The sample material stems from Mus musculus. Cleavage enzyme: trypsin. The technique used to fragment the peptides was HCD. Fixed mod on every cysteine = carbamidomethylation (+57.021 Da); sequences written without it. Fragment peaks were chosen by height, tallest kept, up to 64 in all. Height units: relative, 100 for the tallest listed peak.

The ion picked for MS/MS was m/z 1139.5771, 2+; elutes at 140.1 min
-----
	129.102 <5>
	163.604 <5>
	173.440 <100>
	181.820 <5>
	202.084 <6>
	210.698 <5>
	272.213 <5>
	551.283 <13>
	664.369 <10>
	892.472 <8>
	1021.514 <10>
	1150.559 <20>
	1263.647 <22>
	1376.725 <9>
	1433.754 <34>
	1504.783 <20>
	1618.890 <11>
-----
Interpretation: NSEATSALAGLLEEEVLSTTSR
P(correct): 90%
Mods: none
Elemental formula: C94H160N26O39
Precursor error: +2.7 ppm
Explained intensity: 52%
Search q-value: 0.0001
Protein: WD repeat-containing protein 35 (Wdr35, Q8BND3)
Residues: 997-1018
Organism: Mus musculus
Neutral mass: 2277.140 Da
Order not fixed by the main ion series: N1-S2, E3-L8, E15-V16, S18-R22
Fragment matches: y5 at 551.28 | y6 at 664.37 | y8 at 892.47 | y9 at 1021.51 | y10 at 1150.56 | y11 at 1263.65 | y12 at 1376.73 | y13 at 1433.75 | y14 at 1504.78 | b2 at 202.08